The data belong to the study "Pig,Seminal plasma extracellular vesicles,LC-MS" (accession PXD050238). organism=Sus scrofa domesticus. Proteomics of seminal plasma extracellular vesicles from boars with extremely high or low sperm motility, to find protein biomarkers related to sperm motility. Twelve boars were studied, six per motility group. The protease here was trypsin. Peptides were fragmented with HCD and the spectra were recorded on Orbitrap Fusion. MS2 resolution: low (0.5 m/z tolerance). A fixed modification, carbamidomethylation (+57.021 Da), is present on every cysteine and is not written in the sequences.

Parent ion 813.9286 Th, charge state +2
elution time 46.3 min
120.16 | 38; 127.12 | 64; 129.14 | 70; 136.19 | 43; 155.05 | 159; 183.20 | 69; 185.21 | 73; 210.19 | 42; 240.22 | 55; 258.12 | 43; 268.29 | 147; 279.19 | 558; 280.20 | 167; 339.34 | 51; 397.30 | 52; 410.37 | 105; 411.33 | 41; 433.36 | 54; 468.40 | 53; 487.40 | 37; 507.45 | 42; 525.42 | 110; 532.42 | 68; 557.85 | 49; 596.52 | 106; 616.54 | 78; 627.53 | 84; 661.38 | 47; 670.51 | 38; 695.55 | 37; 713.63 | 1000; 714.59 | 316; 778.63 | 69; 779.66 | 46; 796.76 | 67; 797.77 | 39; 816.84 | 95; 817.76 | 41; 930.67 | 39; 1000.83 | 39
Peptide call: GPIVEMSSIPPSKDAV 90%
Modified residues: none | Formula: C71H119N17O24S | Mass error: +5.6 ppm | Intensity explained: 41% | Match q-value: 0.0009 | Source protein: Solute carrier family 2, facilitated glucose transporter member 3 (SLC2A3, O62787)
Fragment annotation: a2 127.12, b2 155.05, a3 240.22, b3 268.29, a4 339.34, a5 468.40, y6 616.54, b6 627.53, y7-H2O 695.55, y7 713.63, y10 1000.83